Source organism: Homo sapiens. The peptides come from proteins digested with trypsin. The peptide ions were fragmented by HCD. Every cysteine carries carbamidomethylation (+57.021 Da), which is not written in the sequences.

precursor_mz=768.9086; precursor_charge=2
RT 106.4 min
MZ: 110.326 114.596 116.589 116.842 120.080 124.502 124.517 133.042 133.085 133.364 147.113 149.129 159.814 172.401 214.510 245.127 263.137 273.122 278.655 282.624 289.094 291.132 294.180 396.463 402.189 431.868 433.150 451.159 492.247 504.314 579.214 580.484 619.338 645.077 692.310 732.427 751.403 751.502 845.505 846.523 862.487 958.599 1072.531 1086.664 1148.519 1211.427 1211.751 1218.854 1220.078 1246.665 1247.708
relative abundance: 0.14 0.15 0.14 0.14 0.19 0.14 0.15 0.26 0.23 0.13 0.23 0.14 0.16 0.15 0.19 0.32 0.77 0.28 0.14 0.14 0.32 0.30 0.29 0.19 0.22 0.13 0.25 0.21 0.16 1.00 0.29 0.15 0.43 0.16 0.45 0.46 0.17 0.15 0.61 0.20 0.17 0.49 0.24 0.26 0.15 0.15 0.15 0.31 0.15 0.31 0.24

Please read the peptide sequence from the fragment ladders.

Precursor record: m/z 768.9086 | charge 2+ | neutral mass 1535.803 Da.

For the y series, read from the C-terminus and start from water plus a proton (19.018):
y1 147.113: +128.095 = K
y2 294.180: +147.067 = F
y4 504.314: +210.134 = possibly L/I + P
y5 619.338: +115.024 = D
y6 732.427: +113.089 = L/I
y7 845.505: +113.078 = L/I
y8 958.599: +113.094 = L/I
y9 1086.664: +128.065 = Q
End of the y ladder to MH+: 450.15 = a gap, not read here

From a start of one proton (1.007), the b ions read from the N-terminal end:
b(n) 291.132: +290.125 = a gap, not read here
b(n) 451.159: +160.027 = C(+57.02)
b(n) 579.214: +128.055 = Q
b(n) 692.310: +113.096 = L/I

These steps get as far as [290.125]CQLLLD[210.134]FK, leaving the gaps open. I and L are not distinguished.

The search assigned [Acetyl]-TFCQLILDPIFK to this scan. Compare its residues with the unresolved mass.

The gap of 290.125 is [Acetyl]-TF, calculated 290.127.
The gap of 210.134 is PI, calculated 210.137.
Calculated mass 1535.806 Da; observed 1535.803 Da.

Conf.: high
What each peak is: {"120.080": "imm. F", "133.042": "imm. C(cam)", "147.113": "y1", "263.137": "a2", "273.122": "b2-H2O", "289.094": "int CQ", "291.132": "b2", "294.180": "y2", "433.150": "b3-H2O", "451.159": "b3", "504.314": "y4", "579.214": "b4", "619.338": "y5", "692.310": "b5", "732.427": "y6", "845.505": "y7", "958.599": "y8", "1086.664": "y9", "1246.665": "y10"}